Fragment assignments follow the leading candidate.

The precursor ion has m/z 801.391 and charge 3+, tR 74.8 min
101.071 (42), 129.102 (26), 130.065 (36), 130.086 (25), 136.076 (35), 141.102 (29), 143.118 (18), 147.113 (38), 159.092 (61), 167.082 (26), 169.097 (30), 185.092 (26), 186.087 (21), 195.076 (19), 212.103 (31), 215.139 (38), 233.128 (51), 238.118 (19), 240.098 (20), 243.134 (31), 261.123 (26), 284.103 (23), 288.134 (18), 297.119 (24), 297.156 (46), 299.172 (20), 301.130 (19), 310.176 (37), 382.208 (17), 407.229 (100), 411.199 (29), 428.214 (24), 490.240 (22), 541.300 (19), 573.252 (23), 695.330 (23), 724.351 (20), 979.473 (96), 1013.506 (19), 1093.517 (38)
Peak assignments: {"147.113": "y1", "310.176": "y2", "407.229": "y3", "724.351": "y6", "979.473": "y9", "490.240": "y9++", "1093.517": "y10", "695.330": "y13++", "243.134": "b2", "428.214": "b4", "541.300": "b5", "1013.506": "b9", "129.102": "y1-H2O", "130.086": "y1-NH3", "215.139": "a2", "141.102": "internal PA-CO", "167.082": "internal PS-H2O", "169.097": "internal PA", "185.092": "internal PS", "186.087": "internal QG", "212.103": "internal NP", "233.128": "internal PY-CO", "261.123": "internal PY", "288.134": "internal TW", "297.156": "internal PAQ", "299.172": "internal QGI", "301.130": "internal WN", "411.199": "internal NPAQ", "573.252": "internal PSATTD", "101.071": "immonium Q", "136.076": "immonium Y", "159.092": "immonium W"}
Shortlist:
- IEQGIATWNPAQNPSATTDPYK 0.90
Mods: none | Formula: C106H160N28O36 | Theoretical neutral mass: 2401.1550 Da | Backbone bonds with an ion: 10 of 21 | Source protein: U1 small nuclear ribonucleoprotein 70 kDa (Bma-rnp-7, A0A1P6C3C1) | Protein's organism: Brugia malayi | Order not shown by the fragments: I1-E2, Q3-G4, A6-N9, P10-Q12, P14-A16, T17-D19

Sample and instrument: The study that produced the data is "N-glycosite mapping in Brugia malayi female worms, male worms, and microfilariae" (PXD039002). Sample from Brugia malayi. Sample details: material: microfilariae; time: microfilariae; treatment: PNGase F deglycosylation in 18O water; extract: total tryptic peptides (no enrichment). Proteins were cut into peptides with trypsin. The measurements used Q Exactive as the mass spectrometer and HCD for fragmentation.